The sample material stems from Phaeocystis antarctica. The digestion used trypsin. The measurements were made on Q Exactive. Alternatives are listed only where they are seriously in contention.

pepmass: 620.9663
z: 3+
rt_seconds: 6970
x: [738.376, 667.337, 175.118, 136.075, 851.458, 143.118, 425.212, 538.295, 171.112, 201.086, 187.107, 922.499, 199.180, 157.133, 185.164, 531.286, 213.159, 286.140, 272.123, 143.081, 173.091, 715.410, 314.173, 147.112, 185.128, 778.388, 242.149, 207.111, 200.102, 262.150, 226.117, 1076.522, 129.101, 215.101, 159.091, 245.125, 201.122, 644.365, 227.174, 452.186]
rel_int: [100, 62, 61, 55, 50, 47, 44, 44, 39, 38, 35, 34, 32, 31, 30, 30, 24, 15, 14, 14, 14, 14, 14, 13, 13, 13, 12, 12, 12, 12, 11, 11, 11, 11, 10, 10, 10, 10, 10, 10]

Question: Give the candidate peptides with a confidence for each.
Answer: AVAM(+15.99)M(+15.99)SNTTAIAELYSR (99%)

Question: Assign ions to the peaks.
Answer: imm Y (136.08), a(2) (143.12), internal-AI-CO (157.13), b(2) (171.11), internal-TA (173.09), y(1) (175.12), internal-AI (185.13), internal-AE (201.09), b(3) (242.15), y(2)-NH3 (245.13), y(2) (262.15), y(3) (425.21), y(4) (538.30), y(5) (667.34), y(6) (738.38), y(7) (851.46), y(8) (922.50)

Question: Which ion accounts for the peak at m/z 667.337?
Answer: The peak at m/z 667.337 belongs to y(5), i.e. the last 5 residues (ELYSR), charge 1+.

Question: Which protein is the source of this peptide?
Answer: Tubulin/FtsZ 2-layer sandwich domain-containing protein (PANT1444_LOCUS2142, A0A7S0HDG0), residues 41 to 57.